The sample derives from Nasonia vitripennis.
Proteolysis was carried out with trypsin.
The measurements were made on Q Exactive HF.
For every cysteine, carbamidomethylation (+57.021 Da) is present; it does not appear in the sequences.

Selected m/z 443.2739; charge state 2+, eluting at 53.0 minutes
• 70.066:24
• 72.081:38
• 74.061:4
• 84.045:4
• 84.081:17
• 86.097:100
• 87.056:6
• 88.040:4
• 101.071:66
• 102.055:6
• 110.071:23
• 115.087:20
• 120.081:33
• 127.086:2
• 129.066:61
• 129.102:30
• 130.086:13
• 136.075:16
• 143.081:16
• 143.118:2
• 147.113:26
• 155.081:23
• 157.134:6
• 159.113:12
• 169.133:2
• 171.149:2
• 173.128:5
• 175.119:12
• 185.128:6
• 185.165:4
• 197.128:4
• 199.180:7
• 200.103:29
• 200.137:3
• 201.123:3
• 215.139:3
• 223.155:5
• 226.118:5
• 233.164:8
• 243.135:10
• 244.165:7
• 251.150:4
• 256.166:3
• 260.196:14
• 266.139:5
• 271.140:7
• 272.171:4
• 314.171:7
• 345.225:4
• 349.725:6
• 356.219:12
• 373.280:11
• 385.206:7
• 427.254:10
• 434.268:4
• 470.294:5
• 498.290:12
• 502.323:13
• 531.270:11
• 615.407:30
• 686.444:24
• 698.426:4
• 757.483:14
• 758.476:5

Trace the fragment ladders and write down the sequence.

At charge 2+, a precursor m/z of 443.2739 gives a neutral mass of 884.533 Da.

The y series is read from the C-terminus and starts from water plus a proton (19.018):
y1 147.113: +128.095 = K
y2 260.196: +113.083 = L/I
y3 373.280: +113.084 = L/I
y4 502.323: +129.043 = E
y5 615.407: +113.084 = L/I
y6 686.444: +71.037 = A
y7 757.483: +71.039 = A
Difference between MH+ and the last y ion: 128.06 = perhaps Q, or A + G (order unknown)

The b-ion series, read from the N-terminus, with a start of 1.007 (one proton):
b(n) 129.066: +128.059 = perhaps Q, or A + G (order unknown)
b(n) 200.103: +71.037 = A
b(n) 271.140: +71.037 = A

These singly charged ions give only part of the sequence: <gap 128.059>AALELLK. Mass does not tell L from I, so L stands for either.

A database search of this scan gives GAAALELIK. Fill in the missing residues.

128.059 Da is GA, whose residues add up to 128.059.
The peptide's calculated mass is 884.533 Da.

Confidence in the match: very high, 99%
Annotation:
84.05 → Imm-E-H2O
84.08 → Imm-K-NH3
86.10 → Imm-L/I
101.07 → a2
102.06 → Imm-E
115.09 → internal AA-CO
129.07 → b2
129.10 → y1-H2O
130.09 → y1-NH3
143.08 → internal AA
147.11 → y1
157.13 → internal AL-CO
185.13 → internal AL
200.10 → b3
215.14 → internal LE-CO
243.14 → internal LE
256.17 → internal AAL
260.20 → y2
271.14 → b4
314.17 → internal ALE
356.22 → internal LEL
373.28 → y3
385.21 → internal AALE
427.25 → internal ALEL
434.27 → prec-H2O++
502.32 → y4
615.41 → y5
686.44 → y6
757.48 → y7